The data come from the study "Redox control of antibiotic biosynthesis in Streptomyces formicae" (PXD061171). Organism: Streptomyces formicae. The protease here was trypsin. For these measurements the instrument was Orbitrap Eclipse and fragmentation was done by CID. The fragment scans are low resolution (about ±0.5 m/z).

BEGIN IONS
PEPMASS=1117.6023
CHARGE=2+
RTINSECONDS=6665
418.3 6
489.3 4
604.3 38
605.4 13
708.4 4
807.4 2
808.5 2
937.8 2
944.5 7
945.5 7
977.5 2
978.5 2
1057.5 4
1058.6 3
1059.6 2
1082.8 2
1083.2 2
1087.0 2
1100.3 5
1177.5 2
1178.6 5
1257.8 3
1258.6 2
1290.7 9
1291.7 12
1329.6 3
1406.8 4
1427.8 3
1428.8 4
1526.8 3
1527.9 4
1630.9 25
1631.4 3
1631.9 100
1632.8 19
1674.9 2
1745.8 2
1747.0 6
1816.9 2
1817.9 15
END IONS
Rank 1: (+304.21)-IADPQDIAEAVVFLASDR 90%
Modifications: a TMTpro tag on the N-terminus | Mass error: -0.7 ppm | Bonds covered: 8 of 17 | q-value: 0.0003 | Species: Streptomyces formicae | Neutral mass: 2233.190 Da
Ions assigned:
m/z 708.4: y6
m/z 807.4: y7
m/z 977.5: y9
m/z 1290.7: y12
m/z 1630.9: y15
m/z 1745.8: y16
m/z 418.3: b1
m/z 604.3: b3
m/z 944.5: b6
m/z 1057.5: b7
m/z 1257.8: b9
m/z 1427.8: b11
m/z 1526.8: b12
m/z 605.4: b3 isotope
m/z 1058.6: b7 isotope
m/z 1258.6: b9 isotope